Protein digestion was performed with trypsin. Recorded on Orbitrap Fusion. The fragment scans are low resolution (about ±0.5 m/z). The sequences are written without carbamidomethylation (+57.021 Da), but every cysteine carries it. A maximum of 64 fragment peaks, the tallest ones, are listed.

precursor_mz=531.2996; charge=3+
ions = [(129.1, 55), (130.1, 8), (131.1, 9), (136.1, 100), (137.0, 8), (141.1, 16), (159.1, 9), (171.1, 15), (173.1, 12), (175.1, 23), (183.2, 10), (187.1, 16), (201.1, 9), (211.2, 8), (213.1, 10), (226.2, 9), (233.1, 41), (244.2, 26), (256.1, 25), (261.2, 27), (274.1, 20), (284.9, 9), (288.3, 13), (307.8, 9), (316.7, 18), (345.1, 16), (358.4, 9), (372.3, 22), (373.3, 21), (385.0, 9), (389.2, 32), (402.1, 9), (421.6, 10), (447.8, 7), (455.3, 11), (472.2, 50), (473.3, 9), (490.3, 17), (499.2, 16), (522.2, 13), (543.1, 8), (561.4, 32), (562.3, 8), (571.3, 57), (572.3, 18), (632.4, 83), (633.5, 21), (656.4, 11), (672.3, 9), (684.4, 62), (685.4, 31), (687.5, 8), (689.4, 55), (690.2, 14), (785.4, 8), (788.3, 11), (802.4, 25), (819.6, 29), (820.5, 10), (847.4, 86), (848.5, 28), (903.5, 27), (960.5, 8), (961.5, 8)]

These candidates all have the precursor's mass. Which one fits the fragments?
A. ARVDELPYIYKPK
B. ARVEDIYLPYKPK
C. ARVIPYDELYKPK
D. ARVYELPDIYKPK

Answer: B
Ion types: b and y; matched: 6 for A, 10 for B, 5 for C and 5 for D.

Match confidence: high, 99%
Ions assigned:
244.2	y2
372.3	y3
632.4	y5
316.7	y5++
571.3	b5
684.4	b6
847.4	b7
960.5	b8
129.1	y1-H2O
226.2	y2-H2O
211.2	b2-NH3
136.1	imm. Y
572.3	b5 iso1
685.4	b6 iso1
848.5	b7 iso1